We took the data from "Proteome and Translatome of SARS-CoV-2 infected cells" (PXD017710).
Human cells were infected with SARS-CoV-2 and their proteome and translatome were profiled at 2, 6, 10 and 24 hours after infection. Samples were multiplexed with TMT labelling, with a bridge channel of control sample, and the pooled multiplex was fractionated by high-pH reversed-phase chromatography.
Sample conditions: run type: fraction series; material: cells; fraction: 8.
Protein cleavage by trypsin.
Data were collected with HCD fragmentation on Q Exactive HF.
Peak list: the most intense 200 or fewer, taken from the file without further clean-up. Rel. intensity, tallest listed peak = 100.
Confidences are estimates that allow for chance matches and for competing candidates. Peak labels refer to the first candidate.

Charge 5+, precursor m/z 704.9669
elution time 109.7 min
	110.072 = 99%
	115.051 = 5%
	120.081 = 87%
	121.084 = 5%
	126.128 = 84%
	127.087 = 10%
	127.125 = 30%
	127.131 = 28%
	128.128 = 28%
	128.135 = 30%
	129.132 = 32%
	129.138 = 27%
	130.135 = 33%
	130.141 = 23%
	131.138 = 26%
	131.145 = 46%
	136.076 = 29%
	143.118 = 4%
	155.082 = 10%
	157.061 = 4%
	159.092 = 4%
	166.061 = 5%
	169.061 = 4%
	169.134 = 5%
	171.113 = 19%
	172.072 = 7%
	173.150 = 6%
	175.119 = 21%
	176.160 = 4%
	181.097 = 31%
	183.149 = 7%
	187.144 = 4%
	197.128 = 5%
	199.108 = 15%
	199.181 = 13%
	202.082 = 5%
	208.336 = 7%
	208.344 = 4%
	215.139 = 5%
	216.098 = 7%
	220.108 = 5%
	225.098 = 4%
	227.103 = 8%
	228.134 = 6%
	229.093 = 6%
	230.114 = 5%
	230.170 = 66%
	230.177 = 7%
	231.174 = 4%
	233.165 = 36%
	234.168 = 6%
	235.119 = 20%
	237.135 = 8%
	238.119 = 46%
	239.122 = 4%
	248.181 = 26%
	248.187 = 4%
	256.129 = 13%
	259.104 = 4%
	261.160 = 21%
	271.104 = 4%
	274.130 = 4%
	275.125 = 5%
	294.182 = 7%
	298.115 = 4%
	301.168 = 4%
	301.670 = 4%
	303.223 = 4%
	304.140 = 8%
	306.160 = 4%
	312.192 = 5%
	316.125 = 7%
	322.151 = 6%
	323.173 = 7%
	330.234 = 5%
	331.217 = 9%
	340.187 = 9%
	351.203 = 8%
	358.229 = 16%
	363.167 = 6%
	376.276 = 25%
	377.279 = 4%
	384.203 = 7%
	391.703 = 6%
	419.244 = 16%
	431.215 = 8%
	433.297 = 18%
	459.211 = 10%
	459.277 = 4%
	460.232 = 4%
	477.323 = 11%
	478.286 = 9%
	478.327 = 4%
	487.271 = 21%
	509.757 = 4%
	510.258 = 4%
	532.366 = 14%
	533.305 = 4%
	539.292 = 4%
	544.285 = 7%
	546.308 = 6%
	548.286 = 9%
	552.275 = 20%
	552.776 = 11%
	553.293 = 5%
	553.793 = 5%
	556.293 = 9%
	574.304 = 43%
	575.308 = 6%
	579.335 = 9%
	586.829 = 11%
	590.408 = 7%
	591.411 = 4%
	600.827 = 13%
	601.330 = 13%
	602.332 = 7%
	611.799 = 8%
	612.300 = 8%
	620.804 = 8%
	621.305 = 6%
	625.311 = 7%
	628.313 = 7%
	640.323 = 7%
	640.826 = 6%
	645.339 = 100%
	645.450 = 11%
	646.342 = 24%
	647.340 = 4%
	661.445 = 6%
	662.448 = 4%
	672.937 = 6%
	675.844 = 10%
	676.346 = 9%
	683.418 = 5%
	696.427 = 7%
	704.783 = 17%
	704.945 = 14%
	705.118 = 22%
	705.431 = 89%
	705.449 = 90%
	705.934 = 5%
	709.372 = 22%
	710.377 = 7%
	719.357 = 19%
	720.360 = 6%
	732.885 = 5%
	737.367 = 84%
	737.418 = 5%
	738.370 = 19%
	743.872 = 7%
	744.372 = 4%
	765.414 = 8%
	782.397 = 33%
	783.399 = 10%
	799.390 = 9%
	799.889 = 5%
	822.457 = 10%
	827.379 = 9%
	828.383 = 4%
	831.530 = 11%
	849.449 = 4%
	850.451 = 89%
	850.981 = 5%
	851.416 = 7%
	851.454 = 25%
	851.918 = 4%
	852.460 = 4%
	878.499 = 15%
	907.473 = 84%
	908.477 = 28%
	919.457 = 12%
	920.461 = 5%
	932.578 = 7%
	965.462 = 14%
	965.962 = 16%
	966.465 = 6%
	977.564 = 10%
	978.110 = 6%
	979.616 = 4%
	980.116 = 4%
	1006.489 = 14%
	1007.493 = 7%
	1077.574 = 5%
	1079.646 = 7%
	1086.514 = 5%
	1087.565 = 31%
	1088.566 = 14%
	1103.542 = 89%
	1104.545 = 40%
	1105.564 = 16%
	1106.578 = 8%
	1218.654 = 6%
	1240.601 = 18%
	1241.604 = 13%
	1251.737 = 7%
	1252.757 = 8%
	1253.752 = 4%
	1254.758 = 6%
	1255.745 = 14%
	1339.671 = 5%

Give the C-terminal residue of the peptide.
Arginine, written R.

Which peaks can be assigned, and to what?
Imm-H	110.072
internal GG	115.051
Imm-F	120.081
Imm-F+i	121.084
tag reporter	126.128
internal GP-CO	127.087
tag reporter	127.125
tag reporter	127.131
tag reporter	128.128
tag reporter	128.135
tag reporter	129.132
tag reporter	129.138
tag reporter	130.135
tag reporter	130.141
tag reporter	131.138
tag reporter	131.145
Imm-Y	136.076
internal LG-CO	143.118
internal GP	155.082
internal LG	171.113
internal GN	172.072
y1	175.119
internal PT-H2O	181.097
internal TL-CO	187.144
internal TL-H2O	197.128
internal PT	199.108
internal NS	202.082
internal TL	215.139
internal SQ	216.098
internal SH	225.098
internal PE	227.103
internal LGG	228.134
internal GGN	229.093
tag ion	230.170
tag ion+i	231.174
internal LF-CO	233.165
internal LF-CO+i	234.168
internal HP	235.119
internal VH	237.135
internal GPT-H2O	238.119
internal GPT-H2O+i	239.122
internal GPT	256.129
internal GNS	259.104
internal LF	261.160
internal HH	275.125
internal PTL-H2O	294.182
internal HPS-H2O	304.140
y2	306.160
internal PTL	312.192
internal GGNS	316.125
internal HPS	322.151
y5²⁺	323.173
a1	330.234
internal PEI	340.187
b1	358.229
internal SQF	363.167
internal FVH	384.203
y6²⁺	391.703
y3	419.244
internal HPSH	459.211
a2	459.277
y7²⁺	460.232
b2	487.271
a3	546.308
y4	548.286
y9²⁺	552.275
y9²⁺+i	552.776
b3-H2O	556.293
b3	574.304
b3+i	575.308
y10-H2O²⁺	611.799
y10-H2O²⁺+i	612.300
y10²⁺	620.804
y10²⁺+i	621.305
y5-NH3	628.313
y5	645.339
y5+i	646.342
y5+2i	647.340
a4	709.372
a4+i	710.377
b4	737.367
b4+i	738.370
y12²⁺	743.872
y12²⁺+i	744.372
y6	782.397
y6+i	783.399
y13-NH3²⁺	799.390
y13-NH3²⁺+i	799.889
a5	822.457
b5	850.451
y14²⁺	851.416
b5+i	851.454
y14²⁺+i	851.918
b5+2i	852.460
b6	907.473
b6+i	908.477
y7	919.457
y7+i	920.461
y17²⁺	965.462
y17²⁺+i	965.962
y17²⁺+2i	966.465
y8	1006.489
y8+i	1007.493
a8	1077.574
y9-NH3	1086.514
b8-H2O	1087.565
b8-H2O+i	1088.566
y9	1103.542
y9+i	1104.545
b8	1105.564
b9	1218.654
y10	1240.601
y10+i	1241.604
y11	1339.671

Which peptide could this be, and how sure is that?
1) (+229.16)-QESYLGPTLFLLGGNSQFVHPSHHPEIMR	very high
Probable second peptide in the scan: (+229.16)-TFTWLVGK(+229.16)/2 at m/z 705.43, with y1 376.276, y2 433.297, b2 478.286, y3 532.366, b3 579.335, y4 645.450, b4 765.414, y5 831.530, b5 878.499, y6 932.578, b6 977.564, y7 1079.646